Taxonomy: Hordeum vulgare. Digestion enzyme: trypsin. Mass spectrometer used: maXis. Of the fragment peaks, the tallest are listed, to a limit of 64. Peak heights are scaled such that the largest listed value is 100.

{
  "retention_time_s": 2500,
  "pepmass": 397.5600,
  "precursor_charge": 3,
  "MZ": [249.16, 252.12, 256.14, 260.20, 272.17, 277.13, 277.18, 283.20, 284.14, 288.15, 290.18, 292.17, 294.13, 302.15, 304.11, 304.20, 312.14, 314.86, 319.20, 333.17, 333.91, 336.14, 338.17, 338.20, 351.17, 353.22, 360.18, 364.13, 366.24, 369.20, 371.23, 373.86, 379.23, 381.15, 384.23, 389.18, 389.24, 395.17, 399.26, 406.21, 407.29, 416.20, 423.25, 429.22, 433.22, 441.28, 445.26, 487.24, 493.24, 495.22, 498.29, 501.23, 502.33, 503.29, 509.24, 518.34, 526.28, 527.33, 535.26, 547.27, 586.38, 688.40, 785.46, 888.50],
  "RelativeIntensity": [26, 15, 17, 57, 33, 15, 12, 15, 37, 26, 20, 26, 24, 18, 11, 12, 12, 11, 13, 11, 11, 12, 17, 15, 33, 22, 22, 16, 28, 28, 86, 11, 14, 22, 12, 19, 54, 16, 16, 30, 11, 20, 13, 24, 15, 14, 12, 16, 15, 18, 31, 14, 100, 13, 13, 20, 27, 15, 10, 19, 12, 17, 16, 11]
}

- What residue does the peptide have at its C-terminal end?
  Lysine (K).

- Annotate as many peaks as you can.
  260.20 is y2 +LK | 389.24 is y3 +E | 502.33 is y4 +L | 688.40 is y5 +W | 785.46 is y6 +P | 292.17 is b2 +YK | 406.21 is b3 +N | 371.23 is y3-H2O | 384.23 is y6-H2O^2 | 389.18 is b3-NH3 | 429.22 is internal WLE | 526.28 is internal KNPW

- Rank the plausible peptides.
  YKNPWLELK (99%)

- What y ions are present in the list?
  y2, y3, y4, y5 and y6.

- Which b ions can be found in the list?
  b2 and b3.

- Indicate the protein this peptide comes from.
  Chromatin-remodeling complex ATPase (LOC123442674, A0A8I6WWJ2), residues 942 to 950 (other genes whose proteins hold it: 1).